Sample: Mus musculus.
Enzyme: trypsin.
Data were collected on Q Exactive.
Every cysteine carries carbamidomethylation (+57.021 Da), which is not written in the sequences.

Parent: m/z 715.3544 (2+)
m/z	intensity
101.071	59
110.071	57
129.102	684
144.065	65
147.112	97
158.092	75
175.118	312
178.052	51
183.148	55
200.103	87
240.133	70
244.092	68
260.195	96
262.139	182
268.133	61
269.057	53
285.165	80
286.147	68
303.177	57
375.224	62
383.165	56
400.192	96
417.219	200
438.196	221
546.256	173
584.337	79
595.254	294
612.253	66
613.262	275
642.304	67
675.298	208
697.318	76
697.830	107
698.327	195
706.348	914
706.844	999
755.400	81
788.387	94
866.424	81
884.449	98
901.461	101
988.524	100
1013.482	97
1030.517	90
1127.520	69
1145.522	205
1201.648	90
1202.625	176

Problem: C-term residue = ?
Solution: That is arginine (R).

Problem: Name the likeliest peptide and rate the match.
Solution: QRDELIEENQR
Estimated confidence: 99%

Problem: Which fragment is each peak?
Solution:
- a1, 101.071
- y1-17, 158.092
- y1, 175.118
- internal EN, 244.092
- b2, 285.165
- y2-17, 286.147
- y2, 303.177
- b3-17, 383.165
- b3, 400.192
- y3, 417.219
- y4, 546.256
- y5, 675.298
- parent-18^2, 706.348
- parent-17^2, 706.844
- b6, 755.400
- y6, 788.387
- b7-18, 866.424
- b7, 884.449
- y7, 901.461
- b8, 1013.482
- y8, 1030.517
- b9, 1127.520
- y9, 1145.522